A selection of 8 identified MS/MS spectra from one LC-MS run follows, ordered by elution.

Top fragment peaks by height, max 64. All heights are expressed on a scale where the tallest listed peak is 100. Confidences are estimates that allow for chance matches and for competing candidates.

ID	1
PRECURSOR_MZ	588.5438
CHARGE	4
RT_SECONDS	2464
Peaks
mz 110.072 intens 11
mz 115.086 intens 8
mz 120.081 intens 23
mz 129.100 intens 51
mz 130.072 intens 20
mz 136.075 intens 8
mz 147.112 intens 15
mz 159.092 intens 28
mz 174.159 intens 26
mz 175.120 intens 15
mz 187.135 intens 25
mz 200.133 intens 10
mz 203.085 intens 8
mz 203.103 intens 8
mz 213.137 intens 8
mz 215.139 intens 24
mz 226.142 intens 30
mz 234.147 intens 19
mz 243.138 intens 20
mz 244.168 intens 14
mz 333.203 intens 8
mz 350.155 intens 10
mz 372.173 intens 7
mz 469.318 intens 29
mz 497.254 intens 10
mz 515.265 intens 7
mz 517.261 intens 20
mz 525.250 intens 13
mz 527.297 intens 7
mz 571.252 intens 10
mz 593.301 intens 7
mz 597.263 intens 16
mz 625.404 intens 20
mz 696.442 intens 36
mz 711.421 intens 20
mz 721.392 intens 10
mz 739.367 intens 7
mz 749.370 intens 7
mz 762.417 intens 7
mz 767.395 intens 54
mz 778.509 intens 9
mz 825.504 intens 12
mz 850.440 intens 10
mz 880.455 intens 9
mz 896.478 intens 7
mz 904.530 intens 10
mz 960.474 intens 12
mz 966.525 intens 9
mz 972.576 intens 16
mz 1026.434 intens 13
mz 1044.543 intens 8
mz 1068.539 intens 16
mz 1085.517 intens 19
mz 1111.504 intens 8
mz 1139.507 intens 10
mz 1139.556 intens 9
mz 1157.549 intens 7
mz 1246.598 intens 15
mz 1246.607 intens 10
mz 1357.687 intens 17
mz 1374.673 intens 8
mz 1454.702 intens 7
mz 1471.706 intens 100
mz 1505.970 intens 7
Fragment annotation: 147.112 (y1 +K), 234.147 (y2 +S), 721.392 (y7), 850.440 (y8 +E), 1246.598 (y12), 1374.673 (y13 +Q), 1471.706 (y14 +P), 597.263 (b6), 880.455 (b9 +LGL), 215.139 (y4-NH3^2+), 1157.549 (y11-H2O), 1454.702 (y14-NH3), 749.370 (b8-H2O), 110.072 (H immonium)
Leading candidate: THDVSGLGLPQAMGHEMSGIVSK (prob. 90%)

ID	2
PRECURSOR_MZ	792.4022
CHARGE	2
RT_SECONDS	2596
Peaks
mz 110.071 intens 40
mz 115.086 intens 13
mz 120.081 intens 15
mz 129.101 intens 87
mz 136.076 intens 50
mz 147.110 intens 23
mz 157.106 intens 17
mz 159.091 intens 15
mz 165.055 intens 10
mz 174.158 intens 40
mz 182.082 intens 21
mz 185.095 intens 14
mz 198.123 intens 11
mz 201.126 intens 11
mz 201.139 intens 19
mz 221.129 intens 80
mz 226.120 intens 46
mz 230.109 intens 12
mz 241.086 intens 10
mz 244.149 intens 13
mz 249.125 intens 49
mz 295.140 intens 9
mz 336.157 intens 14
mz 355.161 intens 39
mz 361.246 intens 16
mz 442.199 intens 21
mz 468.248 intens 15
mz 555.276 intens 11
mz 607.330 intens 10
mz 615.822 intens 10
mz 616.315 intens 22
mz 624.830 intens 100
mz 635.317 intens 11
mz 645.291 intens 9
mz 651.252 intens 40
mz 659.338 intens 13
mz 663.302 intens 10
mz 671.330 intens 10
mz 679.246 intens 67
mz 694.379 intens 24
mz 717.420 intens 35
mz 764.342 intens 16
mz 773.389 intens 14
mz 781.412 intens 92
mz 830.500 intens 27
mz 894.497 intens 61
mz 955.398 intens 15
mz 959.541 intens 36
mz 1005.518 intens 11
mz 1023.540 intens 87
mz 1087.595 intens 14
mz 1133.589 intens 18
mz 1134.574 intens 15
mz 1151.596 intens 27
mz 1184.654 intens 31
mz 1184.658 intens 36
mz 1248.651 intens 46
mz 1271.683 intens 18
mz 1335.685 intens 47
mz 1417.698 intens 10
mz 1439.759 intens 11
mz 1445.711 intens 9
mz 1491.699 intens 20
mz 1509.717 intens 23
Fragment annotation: 147.110 (y1 +K), 361.246 (y3 +LT), 694.379 (y6 +SM[+15.9949]V), 781.412 (y7 +S), 894.497 (y8 +I), 1023.540 (y9 +E), 1151.596 (y10 +Q), 1248.651 (y11 +P), 624.830 (y11^2+), 1335.685 (y12 +S), 249.125 (b2 +TF), 336.157 (b3 +S), 129.101 (y1-H2O), 717.420 (y7-CH4SO), 830.500 (y8-CH4SO), 959.541 (y9-CH4SO), 1087.595 (y10-CH4SO), 1133.589 (y10-H2O), 1134.574 (y10-NH3), 1184.654 (y11-CH4SO), 615.822 (y11-H2O^2+), 616.315 (y11-NH3^2+), 1271.683 (y12-CH4SO), 659.338 (y12-H2O^2+), 221.129 (a2), 198.123 (internal PQ-CO), 226.120 (internal PQ), 355.161 (internal PQE), 468.248 (internal PQEI), 555.276 (internal PQEIS), 120.081 (F immonium)
Leading candidate: TFSPQEISSM[+15.9949]VLTK (prob. 99%)

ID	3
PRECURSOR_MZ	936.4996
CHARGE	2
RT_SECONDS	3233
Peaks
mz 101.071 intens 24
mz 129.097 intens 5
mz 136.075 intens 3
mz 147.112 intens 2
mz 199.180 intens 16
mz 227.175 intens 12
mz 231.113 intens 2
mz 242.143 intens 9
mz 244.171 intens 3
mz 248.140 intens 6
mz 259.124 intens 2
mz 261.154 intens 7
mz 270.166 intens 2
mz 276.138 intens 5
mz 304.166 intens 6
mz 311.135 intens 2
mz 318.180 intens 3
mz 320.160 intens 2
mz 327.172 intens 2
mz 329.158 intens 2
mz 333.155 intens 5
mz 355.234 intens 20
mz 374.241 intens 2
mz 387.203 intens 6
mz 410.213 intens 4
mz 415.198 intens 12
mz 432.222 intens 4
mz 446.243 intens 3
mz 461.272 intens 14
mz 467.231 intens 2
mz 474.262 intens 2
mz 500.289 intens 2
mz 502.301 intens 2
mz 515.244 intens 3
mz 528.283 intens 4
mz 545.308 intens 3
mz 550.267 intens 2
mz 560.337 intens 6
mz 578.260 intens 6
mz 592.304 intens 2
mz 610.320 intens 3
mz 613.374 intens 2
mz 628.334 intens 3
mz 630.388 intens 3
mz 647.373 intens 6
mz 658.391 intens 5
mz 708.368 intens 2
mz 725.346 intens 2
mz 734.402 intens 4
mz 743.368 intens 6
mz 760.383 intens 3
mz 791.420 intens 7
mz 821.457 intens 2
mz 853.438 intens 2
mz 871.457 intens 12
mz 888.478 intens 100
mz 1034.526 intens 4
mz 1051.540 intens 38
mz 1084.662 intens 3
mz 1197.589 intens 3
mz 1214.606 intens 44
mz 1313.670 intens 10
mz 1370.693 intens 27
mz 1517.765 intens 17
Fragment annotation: 147.112 (y1 +K), 261.154 (y2 +N), 374.241 (y3 +L), 461.272 (y4 +S), 560.337 (y5 +V), 647.373 (y6 +S), 734.402 (y7 +S), 791.420 (y8 +G), 888.478 (y9 +P), 1051.540 (y10 +Y), 1214.606 (y11 +Y), 1313.670 (y12 +V), 1370.693 (y13 +G), 1517.765 (y14 +F), 227.175 (b2 +LL), 355.234 (b3 +Q), 502.301 (b4 +F), 658.391 (b6 +GV), 821.457 (b7 +Y), 871.457 (y9-NH3), 1197.589 (y11-NH3), 199.180 (a2), 304.166 (internal FGV), 320.160 (internal GVY), 333.155 (internal QFG), 432.222 (internal QFGV), 467.231 (internal FGVY), 515.244 (internal PGSSVS), 101.071 (Q immonium), 136.075 (Y immonium)
Leading candidate: LLQFGVYYPGSSVSLNK (prob. 99%)

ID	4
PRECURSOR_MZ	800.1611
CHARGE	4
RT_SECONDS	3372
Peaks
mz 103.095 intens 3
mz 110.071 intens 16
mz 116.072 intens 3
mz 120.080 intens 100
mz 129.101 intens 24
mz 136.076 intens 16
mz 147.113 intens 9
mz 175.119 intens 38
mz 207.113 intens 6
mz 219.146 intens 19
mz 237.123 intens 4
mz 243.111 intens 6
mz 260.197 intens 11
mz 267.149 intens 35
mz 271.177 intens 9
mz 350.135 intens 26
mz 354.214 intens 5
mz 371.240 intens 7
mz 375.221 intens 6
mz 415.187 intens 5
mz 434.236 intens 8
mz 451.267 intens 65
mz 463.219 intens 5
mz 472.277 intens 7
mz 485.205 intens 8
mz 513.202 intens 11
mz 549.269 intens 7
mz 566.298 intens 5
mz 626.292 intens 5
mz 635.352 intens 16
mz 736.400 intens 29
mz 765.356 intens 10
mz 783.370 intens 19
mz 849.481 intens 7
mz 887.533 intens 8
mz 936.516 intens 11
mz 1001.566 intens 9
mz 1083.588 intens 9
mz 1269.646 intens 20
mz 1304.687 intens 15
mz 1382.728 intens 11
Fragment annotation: 175.119 (y1 +R), 371.240 (y3 +PV), 635.352 (y5 +YT), 736.400 (y6 +T), 849.481 (y7 +I), 936.516 (y8 +S), 1269.646 (y11 +GEF), 1382.728 (y12 +L), 1083.588 (b9), 354.214 (y3-NH3), 219.146 (a2), 463.219 (internal YLGE), 110.071 (H immonium), 120.080 (F immonium), 136.076 (Y immonium)
Leading candidate: VFNQVEIRPEM[+15.9949]VGHYLGEFSITYTPVR (prob. 90%)

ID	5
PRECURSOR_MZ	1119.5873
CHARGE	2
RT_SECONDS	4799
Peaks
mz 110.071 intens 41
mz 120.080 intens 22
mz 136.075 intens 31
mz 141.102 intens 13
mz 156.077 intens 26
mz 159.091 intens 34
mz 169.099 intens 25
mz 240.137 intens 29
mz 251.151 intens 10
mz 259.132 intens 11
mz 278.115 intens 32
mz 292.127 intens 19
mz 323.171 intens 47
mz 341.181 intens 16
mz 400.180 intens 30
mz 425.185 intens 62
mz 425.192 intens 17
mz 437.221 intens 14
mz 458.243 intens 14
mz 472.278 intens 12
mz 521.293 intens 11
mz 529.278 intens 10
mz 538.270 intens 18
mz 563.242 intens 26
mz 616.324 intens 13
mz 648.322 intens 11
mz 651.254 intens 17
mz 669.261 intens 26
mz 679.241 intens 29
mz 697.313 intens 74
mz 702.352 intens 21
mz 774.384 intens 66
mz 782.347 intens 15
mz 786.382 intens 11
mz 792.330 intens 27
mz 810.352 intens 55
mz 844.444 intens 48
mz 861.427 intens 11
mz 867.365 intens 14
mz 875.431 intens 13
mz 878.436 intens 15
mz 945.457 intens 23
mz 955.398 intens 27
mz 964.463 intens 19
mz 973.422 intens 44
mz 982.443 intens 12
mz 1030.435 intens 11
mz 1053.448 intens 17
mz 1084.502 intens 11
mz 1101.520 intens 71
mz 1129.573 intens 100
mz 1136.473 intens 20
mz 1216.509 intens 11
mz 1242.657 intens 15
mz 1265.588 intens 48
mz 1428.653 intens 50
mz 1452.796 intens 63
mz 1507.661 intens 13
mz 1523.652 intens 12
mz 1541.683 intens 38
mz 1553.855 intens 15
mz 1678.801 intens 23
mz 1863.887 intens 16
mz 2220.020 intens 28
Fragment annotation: 648.322 (y6), 844.444 (y8 +PV), 1129.573 (y11 +PST), 1242.657 (y12 +L), 1452.796 (y14 +PL), 1553.855 (y15 +T), 278.115 (b2 +NY), 425.185 (b3 +F), 538.270 (b4 +L), 786.382 (b6 +FT), 259.132 (y2-NH3), 120.080 (F immonium), 136.075 (Y immonium)
Leading candidate: NYFLFTPLLPSTPVGTVDEK (prob. 90%)

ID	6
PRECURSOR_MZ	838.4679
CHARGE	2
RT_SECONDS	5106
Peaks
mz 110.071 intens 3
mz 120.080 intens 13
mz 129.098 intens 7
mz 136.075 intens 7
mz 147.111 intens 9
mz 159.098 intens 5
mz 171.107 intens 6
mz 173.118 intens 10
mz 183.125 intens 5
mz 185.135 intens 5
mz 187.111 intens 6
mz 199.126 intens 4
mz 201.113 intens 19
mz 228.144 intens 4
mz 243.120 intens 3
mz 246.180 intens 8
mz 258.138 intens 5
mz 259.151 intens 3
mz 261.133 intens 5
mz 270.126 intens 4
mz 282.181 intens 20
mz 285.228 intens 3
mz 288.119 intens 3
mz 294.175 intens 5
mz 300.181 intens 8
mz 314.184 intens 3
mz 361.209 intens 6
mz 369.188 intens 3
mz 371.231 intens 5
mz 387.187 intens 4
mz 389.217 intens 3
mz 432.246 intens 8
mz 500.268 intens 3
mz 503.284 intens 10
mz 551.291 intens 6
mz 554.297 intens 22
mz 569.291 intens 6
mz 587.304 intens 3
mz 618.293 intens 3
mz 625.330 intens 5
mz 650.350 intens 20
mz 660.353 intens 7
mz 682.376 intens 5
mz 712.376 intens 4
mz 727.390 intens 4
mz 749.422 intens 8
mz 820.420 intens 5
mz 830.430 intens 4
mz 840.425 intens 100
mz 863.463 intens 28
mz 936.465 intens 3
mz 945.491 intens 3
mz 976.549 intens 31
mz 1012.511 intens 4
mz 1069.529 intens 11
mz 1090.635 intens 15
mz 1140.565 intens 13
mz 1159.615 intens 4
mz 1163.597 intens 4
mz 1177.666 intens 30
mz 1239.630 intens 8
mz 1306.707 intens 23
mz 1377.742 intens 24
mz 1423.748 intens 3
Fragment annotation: 147.111 (y1 +K), 246.180 (y2 +V), 361.209 (y3 +D), 432.246 (y4 +A), 503.284 (y5 +A), 650.350 (y6 +F), 749.422 (y7 +V), 863.463 (y8 +N), 976.549 (y9 +L), 371.231 (b4), 500.268 (b5 +E), 587.304 (b6 +S), 282.181 (b3-H2O), 569.291 (b6-H2O), 682.376 (b7-H2O), 288.119 (internal AES), 387.187 (internal SVAE), 389.217 (internal VFAA), 120.080 (F immonium)
Leading candidate: LSVAESLLNVFAADVK (prob. 99%)

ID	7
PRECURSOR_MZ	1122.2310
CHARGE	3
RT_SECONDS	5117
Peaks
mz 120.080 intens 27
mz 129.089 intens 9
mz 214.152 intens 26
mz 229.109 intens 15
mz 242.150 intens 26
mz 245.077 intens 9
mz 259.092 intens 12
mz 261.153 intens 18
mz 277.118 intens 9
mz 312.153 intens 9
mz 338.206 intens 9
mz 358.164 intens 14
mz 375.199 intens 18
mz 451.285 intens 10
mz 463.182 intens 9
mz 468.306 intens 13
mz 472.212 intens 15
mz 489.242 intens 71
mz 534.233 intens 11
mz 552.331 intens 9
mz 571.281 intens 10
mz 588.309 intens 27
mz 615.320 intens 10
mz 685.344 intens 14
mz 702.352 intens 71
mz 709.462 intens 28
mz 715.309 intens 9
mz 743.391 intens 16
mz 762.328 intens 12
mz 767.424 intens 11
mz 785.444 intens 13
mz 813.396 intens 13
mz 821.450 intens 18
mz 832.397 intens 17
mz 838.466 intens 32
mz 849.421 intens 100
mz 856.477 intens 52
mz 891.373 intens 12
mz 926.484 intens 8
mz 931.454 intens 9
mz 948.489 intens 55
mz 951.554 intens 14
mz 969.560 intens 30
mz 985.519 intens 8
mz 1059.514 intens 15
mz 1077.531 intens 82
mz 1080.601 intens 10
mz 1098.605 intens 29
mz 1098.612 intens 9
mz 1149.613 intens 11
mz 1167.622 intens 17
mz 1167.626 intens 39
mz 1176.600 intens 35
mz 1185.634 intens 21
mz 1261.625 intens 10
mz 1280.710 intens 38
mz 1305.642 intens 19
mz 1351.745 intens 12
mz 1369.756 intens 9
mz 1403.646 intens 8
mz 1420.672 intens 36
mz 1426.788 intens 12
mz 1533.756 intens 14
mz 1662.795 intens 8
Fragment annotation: 261.153 (y2 +NK), 375.199 (y3 +N), 489.242 (y4 +N), 588.309 (y5 +V), 702.352 (y6 +N), 849.421 (y7 +F), 948.489 (y8 +V), 1077.531 (y9 +E), 1176.600 (y10 +V), 1305.642 (y11 +E), 1420.672 (y12 +D), 1533.756 (y13 +L), 1662.795 (y14 +E), 242.150 (b2 +QI), 785.444 (b7), 856.477 (b8 +A), 969.560 (b9 +L), 1098.605 (b10 +E), 1185.634 (b11 +S), 1369.756 (b13 +IA), 1426.788 (b14 +G), 472.212 (y4-NH3), 571.281 (y5-NH3), 832.397 (y7-NH3), 931.454 (y8-NH3), 1059.514 (y9-H2O), 1403.646 (y12-NH3), 338.206 (b3-NH3), 767.424 (b7-H2O), 838.466 (b8-H2O), 951.554 (b9-H2O), 1080.601 (b10-H2O), 1167.626 (b11-H2O), 1280.710 (b12-H2O), 1351.745 (b13-H2O), 214.152 (a2), 245.077 (internal DE), 259.092 (internal EE), 277.118 (internal FE), 358.164 (internal ELD), 463.182 (internal GFEE), 120.080 (F immonium)
Leading candidate: QIIITDTALESIAGFEELDEVEVFNVNNNK (prob. 99%)

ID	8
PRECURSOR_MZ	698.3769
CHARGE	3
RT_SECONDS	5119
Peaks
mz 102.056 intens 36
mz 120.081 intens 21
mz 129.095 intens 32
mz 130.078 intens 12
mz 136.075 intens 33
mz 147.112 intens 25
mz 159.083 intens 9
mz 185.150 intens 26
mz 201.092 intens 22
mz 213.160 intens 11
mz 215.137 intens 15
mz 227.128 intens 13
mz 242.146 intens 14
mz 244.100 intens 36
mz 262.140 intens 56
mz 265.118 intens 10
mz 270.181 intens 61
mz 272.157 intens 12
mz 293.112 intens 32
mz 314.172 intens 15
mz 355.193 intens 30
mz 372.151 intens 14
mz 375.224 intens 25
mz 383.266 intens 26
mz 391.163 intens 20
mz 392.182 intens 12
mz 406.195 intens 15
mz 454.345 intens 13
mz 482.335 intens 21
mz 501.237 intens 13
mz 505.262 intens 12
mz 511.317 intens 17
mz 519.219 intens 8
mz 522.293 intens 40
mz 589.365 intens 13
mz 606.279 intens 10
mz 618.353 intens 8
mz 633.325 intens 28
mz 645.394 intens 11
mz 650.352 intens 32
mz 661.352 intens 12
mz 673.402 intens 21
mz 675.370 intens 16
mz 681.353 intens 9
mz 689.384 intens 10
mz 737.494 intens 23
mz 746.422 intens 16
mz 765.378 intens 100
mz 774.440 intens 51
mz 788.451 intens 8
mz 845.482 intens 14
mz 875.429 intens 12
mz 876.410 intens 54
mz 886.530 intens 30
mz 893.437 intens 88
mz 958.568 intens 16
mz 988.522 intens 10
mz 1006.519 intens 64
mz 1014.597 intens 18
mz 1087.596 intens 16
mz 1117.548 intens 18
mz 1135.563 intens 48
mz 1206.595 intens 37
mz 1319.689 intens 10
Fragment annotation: 147.112 (y1 +K), 262.140 (y2 +D), 375.224 (y3 +I), 522.293 (y4 +F), 650.352 (y5 +Q), 765.378 (y6 +D), 893.437 (y7 +Q), 1006.519 (y8 +L), 1135.563 (y9 +E), 1206.595 (y10 +A), 1319.689 (y11 +L), 270.181 (b3 +LGV), 383.266 (b4 +L), 482.335 (b5 +V), 645.394 (b6 +Y), 774.440 (b7 +E), 958.568 (b9 +LA), 1087.596 (b10 +E), 505.262 (y4-NH3), 633.325 (y5-NH3), 875.429 (y7-H2O), 876.410 (y7-NH3), 1117.548 (y9-H2O), 213.160 (internal VL), 265.118 (internal YE-CO), 293.112 (internal YE), 314.172 (internal ELA), 372.151 (internal QDQ), 391.163 (internal DQF), 392.182 (internal VYE), 406.195 (internal YEL), 519.219 (internal QDQF), 102.056 (E immonium), 120.081 (F immonium), 136.075 (Y immonium)
Leading candidate: LGVLVYELAELQDQFIDK (prob. 99%)

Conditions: Peptides were produced with trypsin as the protease.